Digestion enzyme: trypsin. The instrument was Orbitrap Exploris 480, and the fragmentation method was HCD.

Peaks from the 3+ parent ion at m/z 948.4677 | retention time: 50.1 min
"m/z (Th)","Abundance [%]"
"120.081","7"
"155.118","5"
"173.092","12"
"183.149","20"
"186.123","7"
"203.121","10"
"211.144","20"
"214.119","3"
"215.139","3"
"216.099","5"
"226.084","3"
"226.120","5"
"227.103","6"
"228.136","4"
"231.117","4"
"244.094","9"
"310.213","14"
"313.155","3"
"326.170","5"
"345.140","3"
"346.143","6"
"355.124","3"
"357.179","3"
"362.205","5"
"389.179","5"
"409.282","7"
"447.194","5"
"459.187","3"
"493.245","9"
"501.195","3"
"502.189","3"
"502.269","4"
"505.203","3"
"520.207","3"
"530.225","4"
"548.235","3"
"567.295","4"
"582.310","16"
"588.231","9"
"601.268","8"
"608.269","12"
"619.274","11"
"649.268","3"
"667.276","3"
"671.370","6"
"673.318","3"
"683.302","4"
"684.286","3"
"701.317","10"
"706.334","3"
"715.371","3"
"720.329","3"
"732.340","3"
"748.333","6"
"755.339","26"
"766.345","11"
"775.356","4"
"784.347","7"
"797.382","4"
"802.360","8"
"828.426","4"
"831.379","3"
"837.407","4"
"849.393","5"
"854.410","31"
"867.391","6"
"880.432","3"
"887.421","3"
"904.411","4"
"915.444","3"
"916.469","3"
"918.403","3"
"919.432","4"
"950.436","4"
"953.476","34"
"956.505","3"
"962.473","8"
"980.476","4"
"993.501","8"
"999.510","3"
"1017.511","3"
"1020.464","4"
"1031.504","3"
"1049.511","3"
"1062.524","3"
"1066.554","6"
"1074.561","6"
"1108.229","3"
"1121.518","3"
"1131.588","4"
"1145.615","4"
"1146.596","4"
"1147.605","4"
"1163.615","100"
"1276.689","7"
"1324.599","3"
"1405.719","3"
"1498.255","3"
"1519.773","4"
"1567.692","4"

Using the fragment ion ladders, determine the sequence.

Precursor record: m/z 948.4677 | charge 3+ | neutral mass 2842.381 Da.

The y ions, taken from the C-terminus, build up from water plus a proton (19.018):
y? 362.205: +343.187 = a gap that this step does not resolve
y? 493.245: +131.040 = M
y? 608.269: +115.024 = D
y? 755.339: +147.070 = F
y? 854.410: +99.071 = V
y? 953.476: +99.066 = V
y? 1066.554: +113.078 = L/I
y? 1163.615: +97.061 = P
y? 1276.689: +113.074 = L/I
y? 1519.773: +243.084 = possibly D + Q, or E + N, or G + W
Step from the last y ion to MH+: 1323.62 = a gap that this step does not resolve

In the b series, reading runs from the N-terminus and begins at a proton (1.007):
b2 231.117: +230.110 = possibly E + T, or M + V
b3 346.143: +115.026 = D
b4 447.194: +101.051 = T
b5 548.235: +101.041 = T
b6 619.274: +71.039 = A
b7 766.345: +147.071 = F
b8 867.391: +101.046 = T
b9 980.476: +113.085 = L/I
b? 1324.599: +344.123 = a gap that this step does not resolve
b? 1567.692: +243.093 = possibly D + Q, or E + N, or G + W

Together the steps give [230.110]DTTAFTL[344.123][243.093]LPLVVFDM[343.187], with each open stretch written as its mass. Read L as L or I.

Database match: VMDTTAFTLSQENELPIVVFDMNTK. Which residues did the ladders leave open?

230.110 Da is VM, whose residues add up to 230.109.
344.123 Da is SQE, whose residues add up to 344.133.
243.093 Da is NE, whose residues add up to 243.086.
343.187 Da is NTK, whose residues add up to 343.186.
Peptide mass: 2842.377 Da (calculated).

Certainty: almost certain
Peak assignments:
120.081 → Imm-F
173.092 → y3-NH3++
183.149 → int LP-CO
203.121 → a2
211.144 → int LP
215.139 → int TL
216.099 → int SQ
226.084 → int EN-H2O
231.117 → b2
244.094 → int EN
310.213 → int PIV
345.140 → int SQE
346.143 → b3
357.179 → int NEL
362.205 → y3
409.282 → int PIVV
447.194 → b4
459.187 → int SQEN
493.245 → y4
501.195 → int QENE
530.225 → b5-H2O
548.235 → b5
582.310 → y10++
601.268 → b6-H2O
608.269 → y5
619.274 → b6
748.333 → b7-H2O
755.339 → y6
766.345 → b7
854.410 → y7
867.391 → b8
880.432 → y15-NH3++
915.444 → y24+++
953.476 → y8
962.473 → b9-H2O
980.476 → b9
1049.511 → b10-H2O
1066.554 → y9
1145.615 → y10-H2O
1146.596 → y10-NH3
1147.605 → y10-NH3 iso1
1163.615 → y10
1276.689 → y11
1324.599 → b12
1519.773 → y13
1567.692 → b14